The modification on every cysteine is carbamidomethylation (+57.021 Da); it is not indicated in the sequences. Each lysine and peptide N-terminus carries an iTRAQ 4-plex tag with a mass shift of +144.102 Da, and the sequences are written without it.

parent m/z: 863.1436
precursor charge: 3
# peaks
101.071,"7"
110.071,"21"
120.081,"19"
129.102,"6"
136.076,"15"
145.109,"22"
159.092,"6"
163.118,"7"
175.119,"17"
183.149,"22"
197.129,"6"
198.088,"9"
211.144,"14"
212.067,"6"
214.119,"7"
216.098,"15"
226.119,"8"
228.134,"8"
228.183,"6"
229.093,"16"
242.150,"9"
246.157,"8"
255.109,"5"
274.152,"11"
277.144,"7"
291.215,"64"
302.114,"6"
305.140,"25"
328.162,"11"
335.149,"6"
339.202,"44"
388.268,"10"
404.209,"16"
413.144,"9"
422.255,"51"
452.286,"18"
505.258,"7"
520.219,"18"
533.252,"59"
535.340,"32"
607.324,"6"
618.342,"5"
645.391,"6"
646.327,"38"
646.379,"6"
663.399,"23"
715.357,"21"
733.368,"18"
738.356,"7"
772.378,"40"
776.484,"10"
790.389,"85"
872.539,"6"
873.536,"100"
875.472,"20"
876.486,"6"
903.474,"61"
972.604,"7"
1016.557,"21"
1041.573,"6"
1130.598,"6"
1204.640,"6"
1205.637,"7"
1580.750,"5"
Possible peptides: {"CVELSGIINTGVNNVPIQLMK": "99%"}
Calculated mass: 2586.4117 Da
Precursor mass error: -1.1 ppm
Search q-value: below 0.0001
From protein: LY6/PLAUR domain containing 9 (Lypd9, Q8C5Z9)
Organism: Mus musculus
Neutral mass: 2586.409 Da
Residues whose order the peaks leave open: L4-S5, T10-N14
Marked peaks:
- y6, 873.54
- b6, 790.39
- y1, 291.22
- b7, 903.47
- b3, 533.25
- y2, 422.26
- internal-PIQ, 339.20
- b6-H2O, 772.38
- y3, 535.34
- b1, 305.14
- y4, 663.40
- internal-PI-CO, 183.15
- tag ion, 145.11
- b8, 1016.56
- b5-H2O, 715.36
- b5, 733.37
- internal-PIQL, 452.29
- b2, 404.21
- internal-NN, 229.09
- internal-NT, 216.10
- internal-PI, 211.14
- internal-VNN, 328.16
- y5, 776.48
- internal-IQ, 242.15
- internal-NT-H2O, 198.09
- internal-IN, 228.13
- imm(Q), 101.07
- a3, 505.26
- y7, 972.60
- internal-VN, 214.12
- a1, 277.14
- y4-H2O, 645.39
- b9, 1130.60
- internal-VP, 197.13

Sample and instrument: Biological source: Mus musculus. Digestion enzyme: trypsin. For these measurements the instrument was Q Exactive.